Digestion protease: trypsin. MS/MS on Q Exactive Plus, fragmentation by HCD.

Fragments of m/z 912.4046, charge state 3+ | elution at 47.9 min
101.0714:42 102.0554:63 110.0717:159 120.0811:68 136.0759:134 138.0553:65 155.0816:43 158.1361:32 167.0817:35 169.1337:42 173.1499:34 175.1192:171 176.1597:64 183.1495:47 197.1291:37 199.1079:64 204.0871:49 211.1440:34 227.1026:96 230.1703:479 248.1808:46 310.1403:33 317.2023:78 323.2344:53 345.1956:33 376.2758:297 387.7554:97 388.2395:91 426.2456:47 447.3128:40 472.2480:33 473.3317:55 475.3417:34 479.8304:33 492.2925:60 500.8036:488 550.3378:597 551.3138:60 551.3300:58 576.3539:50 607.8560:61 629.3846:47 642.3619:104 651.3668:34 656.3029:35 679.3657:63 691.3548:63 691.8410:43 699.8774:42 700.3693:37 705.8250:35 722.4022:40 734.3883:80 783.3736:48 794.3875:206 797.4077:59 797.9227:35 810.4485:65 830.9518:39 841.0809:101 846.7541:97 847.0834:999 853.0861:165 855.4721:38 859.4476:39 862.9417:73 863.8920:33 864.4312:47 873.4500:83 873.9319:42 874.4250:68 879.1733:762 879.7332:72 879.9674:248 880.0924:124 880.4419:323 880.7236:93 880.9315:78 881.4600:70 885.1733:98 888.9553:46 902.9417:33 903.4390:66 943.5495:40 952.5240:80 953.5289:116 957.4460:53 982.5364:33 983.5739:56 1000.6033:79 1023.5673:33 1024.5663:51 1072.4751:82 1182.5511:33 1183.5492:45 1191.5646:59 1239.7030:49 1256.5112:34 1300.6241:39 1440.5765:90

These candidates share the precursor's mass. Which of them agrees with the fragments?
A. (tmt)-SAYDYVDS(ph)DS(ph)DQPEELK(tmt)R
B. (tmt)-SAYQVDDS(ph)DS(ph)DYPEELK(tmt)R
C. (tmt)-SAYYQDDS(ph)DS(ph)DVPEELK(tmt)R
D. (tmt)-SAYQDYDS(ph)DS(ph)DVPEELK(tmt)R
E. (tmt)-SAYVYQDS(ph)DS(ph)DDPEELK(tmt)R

The answer is (tmt)-SAYQDYDS(ph)DS(ph)DVPEELK(tmt)R, option D. Ion types: b and y; matched: 7 for A, 8 for B, 12 for C, 14 for D and 7 for E.

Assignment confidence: very high
Interpreted peaks: immonium Q = 101.0714 | immonium E = 102.0554 | immonium Y = 136.0759 | y1 = 175.1192 | intact tag = 230.1703 | b1 = 317.2023 | y3++ = 323.2344 | y4++ = 387.7554 | b2 = 388.2395 | y6-NH3++ = 492.2925 | y6++ = 500.8036 | y7++ = 550.3378 | y8++ = 607.8560 | y9-H3PO4++ = 642.3619 | a4 = 651.3668 | b4 = 679.3657 | y9++ = 691.3548 | y10-H3PO4++ = 699.8774 | y11-H3PO4++ = 783.3736 | b5 = 794.3875 | b6 = 957.4460 | y6-NH3 = 983.5739 | y6 = 1000.6033 | b7 = 1072.4751